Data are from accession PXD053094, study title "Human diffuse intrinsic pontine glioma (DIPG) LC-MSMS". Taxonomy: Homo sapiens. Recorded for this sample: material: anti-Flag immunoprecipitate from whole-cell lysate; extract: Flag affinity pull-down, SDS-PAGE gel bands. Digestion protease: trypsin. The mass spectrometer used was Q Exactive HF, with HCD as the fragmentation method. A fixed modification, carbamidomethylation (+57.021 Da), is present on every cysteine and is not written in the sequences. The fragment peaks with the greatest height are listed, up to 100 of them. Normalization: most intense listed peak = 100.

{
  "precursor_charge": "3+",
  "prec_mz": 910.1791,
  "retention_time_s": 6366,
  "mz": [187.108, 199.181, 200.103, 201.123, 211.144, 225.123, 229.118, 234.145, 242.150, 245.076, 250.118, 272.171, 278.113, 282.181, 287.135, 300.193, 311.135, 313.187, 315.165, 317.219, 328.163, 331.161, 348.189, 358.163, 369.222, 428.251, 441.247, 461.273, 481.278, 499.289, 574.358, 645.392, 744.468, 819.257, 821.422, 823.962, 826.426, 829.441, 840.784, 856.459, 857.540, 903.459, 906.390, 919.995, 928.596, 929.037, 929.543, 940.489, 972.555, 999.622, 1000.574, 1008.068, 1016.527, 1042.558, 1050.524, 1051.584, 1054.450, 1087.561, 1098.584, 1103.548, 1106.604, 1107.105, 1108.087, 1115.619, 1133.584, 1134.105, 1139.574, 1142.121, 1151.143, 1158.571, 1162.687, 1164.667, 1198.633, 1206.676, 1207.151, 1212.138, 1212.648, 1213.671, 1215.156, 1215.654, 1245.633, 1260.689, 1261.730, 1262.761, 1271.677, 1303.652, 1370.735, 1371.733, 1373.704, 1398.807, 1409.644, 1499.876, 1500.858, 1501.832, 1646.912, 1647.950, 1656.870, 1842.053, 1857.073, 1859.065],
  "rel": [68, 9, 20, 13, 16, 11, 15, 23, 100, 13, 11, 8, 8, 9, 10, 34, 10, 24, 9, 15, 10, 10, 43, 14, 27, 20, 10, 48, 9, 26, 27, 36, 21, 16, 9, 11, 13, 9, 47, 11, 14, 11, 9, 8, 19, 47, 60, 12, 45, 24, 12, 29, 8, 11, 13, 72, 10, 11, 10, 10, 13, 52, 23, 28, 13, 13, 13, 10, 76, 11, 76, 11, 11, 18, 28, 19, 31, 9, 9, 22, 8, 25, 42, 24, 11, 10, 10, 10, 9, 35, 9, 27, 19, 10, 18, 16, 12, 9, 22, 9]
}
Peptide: SVLQAQSASPIFTHVYAALVAIINSK
Estimated probability: 99%
Mass error: +7.1 ppm
Backbone bonds with an ion: 22 of 25
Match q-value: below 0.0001
From protein: Pre-mRNA-splicing factor CWC22 homolog (CWC22, Q9HCG8)
Residues: 200-225
Neutral mass: 2727.515 Da
Assignments:
187.108,b2
200.103,internal-QA
211.144,internal-PI
234.145,y2
242.150,internal-LQ
282.181,b3-H2O
287.135,internal-AQS
300.193,b3
313.187,internal-LQA
315.165,internal-INS
328.163,internal-QAQ
331.161,y3-NH3
348.189,y3
428.251,b4
441.247,internal-LQAQ
461.273,y4
481.278,b5-H2O
499.289,b5
574.358,y5
645.392,y6
744.468,y7
823.962,y15^2+
856.459,b16-H2O^2+
857.540,y8
928.596,y9
929.037,y17^2+
929.543,y17^2+ 13C
972.555,y18^2+
999.622,y10
1008.068,y19^2+
1042.558,b20^2+
1051.584,y20^2+
1106.604,y21-H2O^2+
1107.105,y21-NH3^2+
1115.619,y21^2+
1142.121,y22-H2O^2+
1151.143,y22^2+
1162.687,y11
1212.648,b12-NH3
1215.156,y23^2+
1215.654,y23^2+ 13C
1261.730,y12
1398.807,y13
1499.876,y14
1646.912,y15
1857.073,y17